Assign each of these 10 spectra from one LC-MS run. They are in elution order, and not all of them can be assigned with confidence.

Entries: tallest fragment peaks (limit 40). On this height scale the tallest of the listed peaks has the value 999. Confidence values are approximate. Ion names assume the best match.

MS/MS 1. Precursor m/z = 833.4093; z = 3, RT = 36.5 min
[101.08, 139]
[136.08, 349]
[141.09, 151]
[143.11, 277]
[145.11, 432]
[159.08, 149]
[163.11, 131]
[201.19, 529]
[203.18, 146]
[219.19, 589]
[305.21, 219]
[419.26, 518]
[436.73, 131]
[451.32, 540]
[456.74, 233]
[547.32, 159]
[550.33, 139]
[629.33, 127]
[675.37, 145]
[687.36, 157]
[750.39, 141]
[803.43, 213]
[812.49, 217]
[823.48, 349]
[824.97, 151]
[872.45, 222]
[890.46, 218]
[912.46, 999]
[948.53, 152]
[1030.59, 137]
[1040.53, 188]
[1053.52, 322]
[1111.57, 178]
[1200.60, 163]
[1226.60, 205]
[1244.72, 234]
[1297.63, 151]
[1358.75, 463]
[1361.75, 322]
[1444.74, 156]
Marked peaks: 136.08 -> imm Y; 305.21 -> tag ion; 419.26 -> b(1)+; 456.74 -> y(7)++; 547.32 -> b(2)+; 675.37 -> b(3)+; 687.36 -> y(5)+; 803.43 -> b(4)+; 872.45 -> b(5)-H2O+; 890.46 -> b(5)+; 912.46 -> y(7)+; 1040.53 -> y(8)+; 1053.52 -> b(6)+; 1111.57 -> y(9)+; 1200.60 -> b(7)+; 1226.60 -> y(10)+; 1297.63 -> y(11)+
Match: [iTRAQ8plex]-NQQQSYFAN[Deamidated]AQPQQQQQR isolated at M+1 [90%]

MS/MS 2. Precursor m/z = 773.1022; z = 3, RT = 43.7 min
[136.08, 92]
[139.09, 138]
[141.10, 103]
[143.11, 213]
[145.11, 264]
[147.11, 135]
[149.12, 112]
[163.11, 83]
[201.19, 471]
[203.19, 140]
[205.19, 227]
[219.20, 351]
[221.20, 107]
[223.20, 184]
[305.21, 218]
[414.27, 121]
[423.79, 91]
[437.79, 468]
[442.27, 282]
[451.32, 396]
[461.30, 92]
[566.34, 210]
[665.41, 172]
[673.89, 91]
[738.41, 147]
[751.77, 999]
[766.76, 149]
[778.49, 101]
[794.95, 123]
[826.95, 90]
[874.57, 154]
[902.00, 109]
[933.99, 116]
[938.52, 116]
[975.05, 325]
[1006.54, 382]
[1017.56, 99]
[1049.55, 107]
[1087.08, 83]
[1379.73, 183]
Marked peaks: 305.21 -> tag ion; 414.27 -> a(1)+; 437.79 -> b(2)++; 442.27 -> b(1)+; 451.32 -> y(1)+; 665.41 -> y(3)+; 751.77 -> prec-CH4SO+++; 778.49 -> y(4)+; 826.95 -> b(8)++; 874.57 -> b(2)+; 933.99 -> b(10)++; 938.52 -> y(10)++; 1379.73 -> y(9)-CH4SO+
Match: [iTRAQ8plex]-HK[iTRAQ8plex]PM[Oxidation]YEEIAE[Methyl]K[iTRAQ8plex] [85%]

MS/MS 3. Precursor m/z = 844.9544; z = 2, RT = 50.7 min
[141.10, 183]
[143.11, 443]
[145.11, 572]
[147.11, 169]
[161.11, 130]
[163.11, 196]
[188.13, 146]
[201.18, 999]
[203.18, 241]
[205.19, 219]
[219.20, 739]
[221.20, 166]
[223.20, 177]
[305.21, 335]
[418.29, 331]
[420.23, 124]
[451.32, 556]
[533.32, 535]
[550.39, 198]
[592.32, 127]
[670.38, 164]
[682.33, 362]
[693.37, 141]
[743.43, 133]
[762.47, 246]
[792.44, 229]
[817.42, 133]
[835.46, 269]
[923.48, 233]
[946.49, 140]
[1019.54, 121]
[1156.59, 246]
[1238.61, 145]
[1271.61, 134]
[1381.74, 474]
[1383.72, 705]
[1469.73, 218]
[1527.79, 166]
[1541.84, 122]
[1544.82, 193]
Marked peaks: none made
Match: unknown

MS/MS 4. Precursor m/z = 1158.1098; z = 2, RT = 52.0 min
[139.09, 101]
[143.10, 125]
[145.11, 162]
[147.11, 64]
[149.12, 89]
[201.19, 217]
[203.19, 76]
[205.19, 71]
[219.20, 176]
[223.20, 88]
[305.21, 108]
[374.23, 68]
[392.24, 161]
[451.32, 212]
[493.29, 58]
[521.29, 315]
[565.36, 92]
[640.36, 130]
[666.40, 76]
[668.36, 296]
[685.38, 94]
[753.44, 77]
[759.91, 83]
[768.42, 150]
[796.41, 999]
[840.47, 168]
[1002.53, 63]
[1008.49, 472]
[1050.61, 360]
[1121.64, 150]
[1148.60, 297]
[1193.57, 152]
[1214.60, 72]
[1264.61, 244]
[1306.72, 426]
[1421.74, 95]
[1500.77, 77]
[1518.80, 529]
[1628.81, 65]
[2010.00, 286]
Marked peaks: 305.21 -> tag ion; 392.24 -> b(1)+; 451.32 -> y(1)+; 493.29 -> a(2)+; 521.29 -> b(2)+; 565.36 -> y(2)+; 640.36 -> a(3)+; 666.40 -> y(3)+; 668.36 -> b(3)+; 753.44 -> y(4)+; 759.91 -> y(12)++; 768.42 -> a(4)+; 796.41 -> b(4)+; 840.47 -> y(5)+; 1008.49 -> b(6)+; 1050.61 -> y(7)+; 1121.64 -> y(8)+; 1148.60 -> prec-H2O++; 1193.57 -> b(8)+; 1264.61 -> b(9)+; 1306.72 -> y(10)+; 1421.74 -> y(11)+; 1500.77 -> y(12)-H2O+; 1518.80 -> y(12)+
Match: [iTRAQ8plex]-SEFQPN[Deamidated]GQAPISSTNK[iTRAQ8plex] isolated at M+1 [90%]

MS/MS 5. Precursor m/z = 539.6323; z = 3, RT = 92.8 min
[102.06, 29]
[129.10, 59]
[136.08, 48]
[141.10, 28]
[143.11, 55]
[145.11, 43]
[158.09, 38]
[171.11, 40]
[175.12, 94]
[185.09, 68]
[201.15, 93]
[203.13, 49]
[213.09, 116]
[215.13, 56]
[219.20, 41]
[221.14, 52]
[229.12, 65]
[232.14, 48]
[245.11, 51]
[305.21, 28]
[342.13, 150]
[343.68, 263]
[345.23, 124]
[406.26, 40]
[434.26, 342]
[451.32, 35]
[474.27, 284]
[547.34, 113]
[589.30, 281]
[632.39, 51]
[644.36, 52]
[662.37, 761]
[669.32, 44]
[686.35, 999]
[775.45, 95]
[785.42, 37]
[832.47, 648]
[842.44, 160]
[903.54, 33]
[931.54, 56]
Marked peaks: 158.09 -> y(1)-NH3+; 171.11 -> internal IG; 175.12 -> y(1)+; 185.09 -> internal PD-CO; 213.09 -> internal PD; 229.12 -> internal ID; 232.14 -> y(2)+; 305.21 -> tag ion; 343.68 -> y(6)++; 406.26 -> a(1)+; 434.26 -> b(1)+; 474.27 -> y(4)+; 547.34 -> b(2)+; 589.30 -> y(5)+; 644.36 -> b(3)-H2O+; 662.37 -> b(3)+; 669.32 -> y(6)-NH3+; 686.35 -> y(6)+; 775.45 -> b(4)+; 785.42 -> y(7)+; 832.47 -> b(5)+; 842.44 -> y(8)+; 931.54 -> b(6)+
Match: [iTRAQ8plex]-EIDIGVPDE[Methyl]VGR [45%]

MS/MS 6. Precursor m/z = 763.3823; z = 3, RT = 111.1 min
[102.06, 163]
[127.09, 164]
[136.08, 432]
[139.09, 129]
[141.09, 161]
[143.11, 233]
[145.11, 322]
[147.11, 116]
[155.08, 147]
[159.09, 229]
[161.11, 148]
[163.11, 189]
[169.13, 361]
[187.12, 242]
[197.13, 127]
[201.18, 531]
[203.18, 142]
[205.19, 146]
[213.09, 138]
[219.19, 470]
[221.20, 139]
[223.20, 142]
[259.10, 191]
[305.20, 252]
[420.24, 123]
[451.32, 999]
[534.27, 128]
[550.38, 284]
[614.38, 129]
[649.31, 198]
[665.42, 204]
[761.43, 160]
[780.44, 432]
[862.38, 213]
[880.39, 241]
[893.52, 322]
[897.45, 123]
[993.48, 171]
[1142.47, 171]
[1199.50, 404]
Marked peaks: 420.24 -> b(1)+; 451.32 -> y(1)+; 649.31 -> b(3)+; 665.42 -> y(3)+; 780.44 -> y(4)+; 862.38 -> b(6)-H2O+; 880.39 -> b(6)+; 893.52 -> y(5)+; 993.48 -> b(7)+; 1142.47 -> b(8)+; 1199.50 -> b(9)+
Match: [iTRAQ8plex]-N[Deamidated]DNSGSLC[Methylthio]GPVIDDVK[iTRAQ8plex] [70%] / [iTRAQ8plex]-NDN[Deamidated]SGSLC[Methylthio]GPVIDDVK[iTRAQ8plex] [15%] / [iTRAQ8plex]-NDN[Deamidated]SGSLC[Methylthio]GPVLDDVK[iTRAQ8plex] [15%]

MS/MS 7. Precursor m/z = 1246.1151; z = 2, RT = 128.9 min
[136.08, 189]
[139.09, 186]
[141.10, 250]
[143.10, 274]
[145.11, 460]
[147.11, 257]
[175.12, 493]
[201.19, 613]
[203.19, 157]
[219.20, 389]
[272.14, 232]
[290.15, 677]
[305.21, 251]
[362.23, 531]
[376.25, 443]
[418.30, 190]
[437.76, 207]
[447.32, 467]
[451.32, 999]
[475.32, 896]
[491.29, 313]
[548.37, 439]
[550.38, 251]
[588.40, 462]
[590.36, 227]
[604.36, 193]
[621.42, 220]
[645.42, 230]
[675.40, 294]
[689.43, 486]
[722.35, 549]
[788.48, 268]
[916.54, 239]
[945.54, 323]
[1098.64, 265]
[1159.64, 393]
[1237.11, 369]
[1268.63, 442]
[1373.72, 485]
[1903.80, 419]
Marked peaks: 136.08 -> imm Y; 175.12 -> y(1)+; 272.14 -> y(2)-H2O+; 290.15 -> y(2)+; 305.21 -> tag ion; 362.23 -> b(1)+; 447.32 -> a(2)+; 475.32 -> b(2)+; 588.40 -> b(3)+; 645.42 -> b(4)+; 722.35 -> y(6)+; 1237.11 -> prec-H2O++; 1268.63 -> b(9)+; 1903.80 -> y(17)+
Match: [iTRAQ8plex]-GILGYTEDDVVSTDFIGDN[Deamidated]R [90%]

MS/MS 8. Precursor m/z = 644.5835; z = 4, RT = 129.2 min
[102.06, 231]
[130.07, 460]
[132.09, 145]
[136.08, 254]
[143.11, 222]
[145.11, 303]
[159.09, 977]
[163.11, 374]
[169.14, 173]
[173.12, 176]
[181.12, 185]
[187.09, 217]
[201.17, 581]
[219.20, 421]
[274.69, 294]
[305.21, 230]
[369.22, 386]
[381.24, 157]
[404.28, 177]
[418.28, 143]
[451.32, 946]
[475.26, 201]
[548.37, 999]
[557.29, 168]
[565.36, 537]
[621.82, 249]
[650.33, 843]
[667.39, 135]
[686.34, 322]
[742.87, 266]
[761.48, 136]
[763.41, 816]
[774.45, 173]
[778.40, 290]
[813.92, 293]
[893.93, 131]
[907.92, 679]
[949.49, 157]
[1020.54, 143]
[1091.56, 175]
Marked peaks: 305.21 -> tag ion; 381.24 -> y(4)++; 451.32 -> y(1)+; 565.36 -> y(2)+; 621.82 -> y(9)++; 650.33 -> b(3)+; 686.34 -> y(10)++; 742.87 -> y(11)++; 761.48 -> y(4)+; 763.41 -> b(4)+; 778.40 -> y(12)++; 813.92 -> y(13)++; 949.49 -> b(5)+; 1020.54 -> b(6)+; 1091.56 -> b(7)+
Match: [iTRAQ8plex]-TEDLWAALEEGSGEPVNK[iTRAQ8plex] with a sodium ion in place of a proton (+21.982 Da) (unlocalised) [90%]

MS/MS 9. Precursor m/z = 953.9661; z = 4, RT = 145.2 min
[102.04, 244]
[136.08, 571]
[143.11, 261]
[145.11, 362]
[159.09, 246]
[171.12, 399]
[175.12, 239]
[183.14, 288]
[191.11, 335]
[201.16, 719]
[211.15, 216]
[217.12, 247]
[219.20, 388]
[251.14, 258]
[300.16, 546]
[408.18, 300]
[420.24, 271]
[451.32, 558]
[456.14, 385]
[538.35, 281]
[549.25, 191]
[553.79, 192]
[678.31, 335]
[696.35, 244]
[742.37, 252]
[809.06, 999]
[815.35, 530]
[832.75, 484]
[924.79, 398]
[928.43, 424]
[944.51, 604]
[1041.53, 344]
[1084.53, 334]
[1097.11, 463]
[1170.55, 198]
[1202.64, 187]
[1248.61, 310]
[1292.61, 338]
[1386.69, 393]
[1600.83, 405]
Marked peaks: none made
Match: no reliable match

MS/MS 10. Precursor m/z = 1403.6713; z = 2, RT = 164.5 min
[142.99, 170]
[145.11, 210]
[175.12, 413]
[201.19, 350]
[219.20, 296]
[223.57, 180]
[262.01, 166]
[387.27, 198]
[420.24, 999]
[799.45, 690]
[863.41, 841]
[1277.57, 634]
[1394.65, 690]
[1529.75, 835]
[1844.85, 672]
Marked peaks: 175.12 -> y(1)+; 387.27 -> y(3)+; 420.24 -> b(1)+; 799.45 -> y(6)+; 863.41 -> b(5)+; 1277.57 -> b(9)+; 1394.65 -> prec-H2O++; 1529.75 -> y(12)+; 1844.85 -> y(15)+
Match: [iTRAQ8plex]-DGQEEVAEDWLEMGNPWEIVR [90%]

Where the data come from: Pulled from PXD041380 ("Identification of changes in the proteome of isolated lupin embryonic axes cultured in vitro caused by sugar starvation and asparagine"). The study's record names Lupinus albus and Lupinus mutabilis. Conditions of this sample: material: embryonic axes; time: 96 h in vitro culture; medium: Heller medium. Protein digestion was performed with trypsin. The instrument was Q Exactive.